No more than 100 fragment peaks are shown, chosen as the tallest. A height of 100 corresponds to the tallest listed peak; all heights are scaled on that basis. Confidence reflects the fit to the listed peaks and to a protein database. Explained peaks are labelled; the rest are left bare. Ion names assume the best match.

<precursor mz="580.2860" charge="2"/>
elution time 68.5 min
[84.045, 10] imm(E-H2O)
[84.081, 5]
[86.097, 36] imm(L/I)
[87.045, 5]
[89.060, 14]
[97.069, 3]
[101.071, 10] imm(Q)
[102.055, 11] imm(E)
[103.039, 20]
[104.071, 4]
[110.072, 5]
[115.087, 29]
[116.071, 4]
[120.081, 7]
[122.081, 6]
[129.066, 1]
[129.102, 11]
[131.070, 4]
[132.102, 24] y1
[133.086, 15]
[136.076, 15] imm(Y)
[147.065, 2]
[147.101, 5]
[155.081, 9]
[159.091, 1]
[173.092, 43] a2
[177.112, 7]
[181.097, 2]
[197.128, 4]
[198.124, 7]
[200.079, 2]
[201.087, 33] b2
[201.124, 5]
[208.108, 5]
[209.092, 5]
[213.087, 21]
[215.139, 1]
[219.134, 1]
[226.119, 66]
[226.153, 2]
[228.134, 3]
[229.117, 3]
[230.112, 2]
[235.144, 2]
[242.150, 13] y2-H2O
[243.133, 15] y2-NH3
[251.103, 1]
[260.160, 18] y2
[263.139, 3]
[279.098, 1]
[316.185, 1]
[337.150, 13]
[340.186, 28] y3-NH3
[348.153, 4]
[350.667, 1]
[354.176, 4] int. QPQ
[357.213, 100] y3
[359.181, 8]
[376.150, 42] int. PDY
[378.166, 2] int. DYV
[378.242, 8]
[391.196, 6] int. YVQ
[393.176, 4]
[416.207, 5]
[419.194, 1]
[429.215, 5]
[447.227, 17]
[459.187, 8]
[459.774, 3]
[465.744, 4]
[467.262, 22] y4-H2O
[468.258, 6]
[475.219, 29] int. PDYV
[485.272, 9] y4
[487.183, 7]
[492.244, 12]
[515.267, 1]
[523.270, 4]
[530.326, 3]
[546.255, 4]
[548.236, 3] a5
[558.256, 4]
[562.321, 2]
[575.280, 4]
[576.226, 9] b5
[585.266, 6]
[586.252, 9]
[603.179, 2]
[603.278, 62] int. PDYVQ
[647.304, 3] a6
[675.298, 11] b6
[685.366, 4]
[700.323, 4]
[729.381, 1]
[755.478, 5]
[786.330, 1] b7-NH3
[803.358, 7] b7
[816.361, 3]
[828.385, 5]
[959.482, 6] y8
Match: AEPDYVQPQL
Reliability: 99%
PTMs: none; Elemental formula: C52H78N12O18; Calculated monoisotopic mass: 1158.5557 Da; Error: +1.5 ppm; Bonds covered: 6 of 9; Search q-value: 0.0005; Protein match: PHD finger protein 12 (PHF12, Q96QT6); Position in protein: 197-206; Precursor neutral mass: 1158.557 Da; Order not shown by the fragments: A1-E2, P3-Y5

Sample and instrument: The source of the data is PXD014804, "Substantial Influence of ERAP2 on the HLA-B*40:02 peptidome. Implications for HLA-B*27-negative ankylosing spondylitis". Derived from Homo sapiens. Take into account that no protease digestion was applied to these peptides. Setup: Q Exactive, HCD.